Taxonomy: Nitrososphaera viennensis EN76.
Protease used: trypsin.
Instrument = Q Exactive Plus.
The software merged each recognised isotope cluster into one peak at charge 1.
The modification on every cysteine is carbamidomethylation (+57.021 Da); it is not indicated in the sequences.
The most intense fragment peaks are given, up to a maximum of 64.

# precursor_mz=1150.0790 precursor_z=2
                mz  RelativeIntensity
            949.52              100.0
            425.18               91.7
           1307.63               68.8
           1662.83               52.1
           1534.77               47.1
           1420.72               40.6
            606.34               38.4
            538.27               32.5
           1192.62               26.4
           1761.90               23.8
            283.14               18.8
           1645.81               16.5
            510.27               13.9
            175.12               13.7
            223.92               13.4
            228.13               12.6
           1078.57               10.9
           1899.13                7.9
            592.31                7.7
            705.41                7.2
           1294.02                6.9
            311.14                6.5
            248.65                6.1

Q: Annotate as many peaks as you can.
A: 175.12 = y1 +R | 606.34 = y5 | 705.41 = y6 +V | 949.52 = y8 +PF | 1078.57 = y9 +E | 1192.62 = y10 +N | 1307.63 = y11 +D | 1420.72 = y12 +I | 1534.77 = y13 +N | 1662.83 = y14 +Q | 1761.90 = y15 +V | 311.14 = b2 +YF | 425.18 = b3 +N | 538.27 = b4 +L | 1645.81 = y14-NH3 | 283.14 = a2 | 510.27 = a4 | 228.13 = NL internal

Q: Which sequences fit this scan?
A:
  YFNLVQNIDNEPFVGNFLR: 99%

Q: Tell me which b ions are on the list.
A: b2, b3 and b4.

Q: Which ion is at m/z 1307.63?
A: The m/z 1307.63 peak is y11, meaning the last 11 residues (DNEPFVGNFLR), charge 1+.